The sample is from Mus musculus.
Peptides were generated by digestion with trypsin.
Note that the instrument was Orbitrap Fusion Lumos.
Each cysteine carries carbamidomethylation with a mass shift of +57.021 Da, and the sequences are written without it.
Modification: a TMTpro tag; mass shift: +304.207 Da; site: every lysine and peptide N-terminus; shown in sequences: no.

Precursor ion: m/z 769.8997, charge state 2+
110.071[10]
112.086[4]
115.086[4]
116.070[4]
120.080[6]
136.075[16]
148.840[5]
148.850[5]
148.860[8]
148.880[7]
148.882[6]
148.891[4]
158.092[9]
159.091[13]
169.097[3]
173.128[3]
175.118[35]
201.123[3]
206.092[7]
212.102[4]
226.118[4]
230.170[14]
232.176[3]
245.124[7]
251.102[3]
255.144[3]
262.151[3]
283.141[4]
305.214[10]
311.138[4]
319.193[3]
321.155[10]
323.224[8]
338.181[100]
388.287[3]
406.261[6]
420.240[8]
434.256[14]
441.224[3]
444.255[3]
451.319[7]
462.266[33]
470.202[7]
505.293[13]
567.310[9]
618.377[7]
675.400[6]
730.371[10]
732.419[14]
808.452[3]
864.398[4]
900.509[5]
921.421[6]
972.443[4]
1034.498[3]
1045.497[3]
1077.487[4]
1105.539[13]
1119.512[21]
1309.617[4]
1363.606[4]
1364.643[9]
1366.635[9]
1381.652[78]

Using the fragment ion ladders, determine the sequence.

Neutral mass 1537.785 Da (precursor m/z 769.8997, 2+).

y series from the C-terminal end, starting value H2O + H+ (19.018):
y1 175.118: +156.100 = R
y2 338.181: +163.063 = Y
y? 864.398: +526.217 = a gap of unknown composition
y? 921.421: +57.023 = G
y? 1034.498: +113.077 = L/I
y? 1105.539: +71.041 = A
Final y -> MH+: 433.25 = E with the terminal +304.21

b ladder (N-terminus first), start = proton (1.007):
b1 434.256: +433.249 = E with the terminal +304.21
b2 505.293: +71.037 = A
b3 618.377: +113.084 = L/I
b4 675.400: +57.023 = G
b5 732.419: +57.019 = G
b7 900.509: +168.090 = perhaps A + P (order unknown)

The complement of y 338.181 lies 301.11 from b 900.509: perhaps D + W (order unknown)

From these steps alone: EALGG(168.090 Da)(301.11 Da)YR. Any L could be I.

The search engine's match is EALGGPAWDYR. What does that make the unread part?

PA accounts for the 168.090 gap (calc. 168.090).
WD accounts for the 301.11 gap (calc. 301.106).
Peptide mass: 1537.785 Da (calculated).

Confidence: almost certain, 99%
Matched peaks:
imm R-NH3 112.086
imm Y 136.075
y1-NH3 158.092
imm W 159.091
internal PA 169.097
y1 175.118
internal GGP 212.102
internal GPA 226.118
internal GGPA 283.141
whole tag 305.214
y2-NH3 321.155
y2 338.181
a1 406.261
b1 434.256
internal PAWD 470.202
b2 505.293
b3 618.377
b4 675.400
b5 732.419
y7 864.398
b7 900.509
y8 921.421
y9 1034.498
y10 1105.539
Apparently also in the isolation window: DFYMTDSISR (2+, m/z 769.88): y2 262.151, y4 462.266, b2 567.310, b3 730.371, y8 972.443, b6 1077.487, y9 1119.512, b9 1364.643